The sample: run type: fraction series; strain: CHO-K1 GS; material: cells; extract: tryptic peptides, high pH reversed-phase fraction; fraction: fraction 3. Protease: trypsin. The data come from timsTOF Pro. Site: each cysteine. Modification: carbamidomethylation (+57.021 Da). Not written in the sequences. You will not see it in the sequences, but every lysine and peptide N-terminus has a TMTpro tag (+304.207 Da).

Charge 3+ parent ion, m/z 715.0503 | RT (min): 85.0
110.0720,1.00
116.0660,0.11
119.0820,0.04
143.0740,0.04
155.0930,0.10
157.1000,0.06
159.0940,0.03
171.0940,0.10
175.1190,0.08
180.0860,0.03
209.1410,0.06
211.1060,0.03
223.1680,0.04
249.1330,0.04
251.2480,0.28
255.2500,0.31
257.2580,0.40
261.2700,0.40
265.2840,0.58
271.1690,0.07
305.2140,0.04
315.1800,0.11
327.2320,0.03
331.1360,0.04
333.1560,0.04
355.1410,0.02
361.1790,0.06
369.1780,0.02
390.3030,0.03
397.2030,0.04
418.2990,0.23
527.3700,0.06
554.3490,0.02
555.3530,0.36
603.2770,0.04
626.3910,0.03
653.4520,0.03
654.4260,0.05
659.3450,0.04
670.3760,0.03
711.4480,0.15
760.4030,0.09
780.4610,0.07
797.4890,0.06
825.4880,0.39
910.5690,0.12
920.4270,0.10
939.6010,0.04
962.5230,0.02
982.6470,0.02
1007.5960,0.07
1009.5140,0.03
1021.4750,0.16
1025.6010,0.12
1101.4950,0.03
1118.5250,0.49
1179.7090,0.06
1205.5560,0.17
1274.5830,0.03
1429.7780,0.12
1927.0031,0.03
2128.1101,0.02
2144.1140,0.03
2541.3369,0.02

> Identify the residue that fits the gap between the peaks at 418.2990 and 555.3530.
The step is 137.0540; histidine (H) has residue mass 137.0589 and matches it.

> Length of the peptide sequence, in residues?
Its length is 16 residues.

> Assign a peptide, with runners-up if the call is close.
LHVGNISPTCTNQELR, probability 0.99

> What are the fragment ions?
110.0720 [Imm-H] | 175.1190 [y1] | 305.2140 [whole tag] | 390.3030 [a1] | 418.2990 [b1] | 527.3700 [a2] | 555.3530 [b2] | 603.2770 [y10++] | 654.4260 [b3] | 659.3450 [y5] | 711.4480 [b4] | 760.4030 [y6] | 825.4880 [b5] | 920.4270 [y7] | 1007.5960 [b7-H2O] | 1021.4750 [y8] | 1025.6010 [b7] | 1101.4950 [y9-NH3] | 1118.5250 [y9] | 1205.5560 [y10]

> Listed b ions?
b1, b2, b3, b4, b5 and b7.

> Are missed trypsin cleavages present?
No.

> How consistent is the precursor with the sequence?
The theoretical value, m/z 715.0465, yields a relative error of +5.3 ppm.

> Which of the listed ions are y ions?
y1, y5, y6, y7, y8, y9 and y10.